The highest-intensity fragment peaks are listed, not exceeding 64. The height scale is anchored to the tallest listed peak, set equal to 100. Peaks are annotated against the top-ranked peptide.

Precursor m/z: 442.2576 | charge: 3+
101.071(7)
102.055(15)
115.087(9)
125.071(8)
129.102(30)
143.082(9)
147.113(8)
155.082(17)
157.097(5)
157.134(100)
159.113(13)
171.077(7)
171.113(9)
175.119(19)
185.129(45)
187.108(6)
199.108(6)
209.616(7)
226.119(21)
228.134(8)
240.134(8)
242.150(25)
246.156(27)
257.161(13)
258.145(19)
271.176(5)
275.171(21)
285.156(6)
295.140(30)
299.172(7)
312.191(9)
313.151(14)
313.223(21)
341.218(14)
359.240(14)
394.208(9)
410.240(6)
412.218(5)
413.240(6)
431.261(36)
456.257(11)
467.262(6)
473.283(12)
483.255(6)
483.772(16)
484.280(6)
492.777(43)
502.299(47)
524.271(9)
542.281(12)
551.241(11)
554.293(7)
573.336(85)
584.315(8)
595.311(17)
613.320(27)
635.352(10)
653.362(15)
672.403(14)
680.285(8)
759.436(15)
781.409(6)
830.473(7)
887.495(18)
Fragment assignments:
147.11 → y1 +K
275.17 → y2 +Q
431.26 → y4 +GV
502.30 → y5 +A
573.34 → y6 +A
672.40 → y7 +V
759.44 → y8 +S
830.47 → y9 +A
887.50 → y10 +G
492.78 → y11^2 +P
185.13 → b2 +AL
242.15 → b3 +G
341.22 → b4 +V
653.36 → b8
129.10 → y1-H2O
257.16 → y2-H2O
258.15 → y2-NH3
483.77 → y11-H2O^2
635.35 → b8-H2O
157.13 → a2
313.22 → a4
115.09 → internal AA-CO
143.08 → internal AA
155.08 → internal PG
157.10 → internal GV
159.11 → internal SV-CO
171.11 → internal LG
187.11 → internal SV
226.12 → internal PGA
228.13 → internal VQ
285.16 → internal GVQ
299.17 → internal VAAG
313.15 → internal PGAS
412.22 → internal PGASV
483.26 → internal PGASVA
101.07 → imm(Q)
Leading candidate: ALGVPGASVAAGVQK 99%
Mods: none; Chemical formula: C58H101N17O18; Precursor mass error: -0.1 ppm; Explained intensity: 70%; Cleavage: one end was not made by the enzyme

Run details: The sample was sourced from Synechocystis sp. PCC 6803 substr. GT-I. Sample details: strain: PCC 6803 substrain GT-I; material: cells; medium: BG-11; setting: turbidostat photobioreactor, artificial day-night light regime, 7% CO2. The proteins underwent trypsin digestion. Instrument and fragmentation method: Q Exactive HF, HCD.